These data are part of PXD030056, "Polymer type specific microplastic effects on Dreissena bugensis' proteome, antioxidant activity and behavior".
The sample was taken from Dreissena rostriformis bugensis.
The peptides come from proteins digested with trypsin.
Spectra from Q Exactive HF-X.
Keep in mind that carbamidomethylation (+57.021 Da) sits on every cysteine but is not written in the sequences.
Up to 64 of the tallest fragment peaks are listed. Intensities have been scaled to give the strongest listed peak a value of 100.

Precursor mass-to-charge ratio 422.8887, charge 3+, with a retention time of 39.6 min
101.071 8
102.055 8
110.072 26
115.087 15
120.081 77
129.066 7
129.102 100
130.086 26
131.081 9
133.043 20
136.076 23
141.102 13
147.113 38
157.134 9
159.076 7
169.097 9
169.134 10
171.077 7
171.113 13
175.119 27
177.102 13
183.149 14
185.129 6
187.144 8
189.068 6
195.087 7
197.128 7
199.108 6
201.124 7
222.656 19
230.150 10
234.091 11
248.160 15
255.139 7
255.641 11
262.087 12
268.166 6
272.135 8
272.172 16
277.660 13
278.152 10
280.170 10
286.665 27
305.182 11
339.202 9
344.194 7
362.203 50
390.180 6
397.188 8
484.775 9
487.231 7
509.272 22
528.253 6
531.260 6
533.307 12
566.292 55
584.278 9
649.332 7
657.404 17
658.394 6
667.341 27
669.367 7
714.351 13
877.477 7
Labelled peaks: 147.11 [y1 +K], 248.16 [y2 +T], 305.18 [y3 +G], 362.20 [y4 +G], 509.27 [y5 +F], 255.14 [y5^2], 566.29 [y6 +G], 667.34 [y7 +T], 877.48 [y9 +PI], 262.09 [b2 +CT], 390.18 [b3 +K], 487.23 [b4 +P], 129.10 [y1-18], 130.09 [y1-17], 230.15 [y2-18], 344.19 [y4-18], 649.33 [y7-18], 133.04 [a1], 234.09 [a2], 131.08 [internal TG-28], 159.08 [internal TG], 120.08 [F immonium]
Possible identities:
  CTKPITGFGGTK (0.99)
Modifications: only the fixed ones | Elemental formula: C55H91N15O17S | Calculated monoisotopic mass: 1265.6438 Da | Matched intensity: 53% | Bonds covered: 10 of 11 | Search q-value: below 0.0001 | Neutral mass: 1265.644 Da | Residues whose order the peaks leave open: C1-T2